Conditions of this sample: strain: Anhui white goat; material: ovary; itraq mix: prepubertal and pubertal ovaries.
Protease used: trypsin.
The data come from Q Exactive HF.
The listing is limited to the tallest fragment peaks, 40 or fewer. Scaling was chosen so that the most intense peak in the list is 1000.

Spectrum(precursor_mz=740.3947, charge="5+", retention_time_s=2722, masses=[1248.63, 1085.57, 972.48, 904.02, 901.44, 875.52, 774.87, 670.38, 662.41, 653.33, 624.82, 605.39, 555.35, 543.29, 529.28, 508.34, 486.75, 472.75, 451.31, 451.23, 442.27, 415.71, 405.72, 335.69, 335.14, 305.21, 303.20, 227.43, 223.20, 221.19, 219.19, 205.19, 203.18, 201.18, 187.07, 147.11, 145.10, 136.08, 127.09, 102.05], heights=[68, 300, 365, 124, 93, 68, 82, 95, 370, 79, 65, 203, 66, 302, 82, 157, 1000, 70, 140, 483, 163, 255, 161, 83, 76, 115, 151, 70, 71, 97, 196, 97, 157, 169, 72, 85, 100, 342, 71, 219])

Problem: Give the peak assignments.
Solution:
- 451.31: y1
- 508.34: y2
- 605.39: y3
- 303.20: y3^2
- 662.41: y4
- 875.52: y6
- 904.02: y12^2
- 442.27: b1
- 555.35: b2
- 670.38: b3
- 335.69: b3^2
- 415.71: b4^2
- 901.44: b5
- 451.23: b5^2
- 972.48: b6
- 486.75: b6^2
- 1085.57: b7
- 543.29: b7^2
- 1248.63: b8
- 624.82: b8^2
- 653.33: b9^2
- 774.87: b11^2
- 187.07: internal GE
- 335.14: internal YGN
- 102.05: E immonium
- 136.08: Y immonium
- 305.21: tag ion

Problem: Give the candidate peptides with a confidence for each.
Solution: (+304.21)-HIDC(+57.02)AAIYGNETEIGEALK(+304.21)ENVGPGK(+304.21)
Posterior probability: 0.99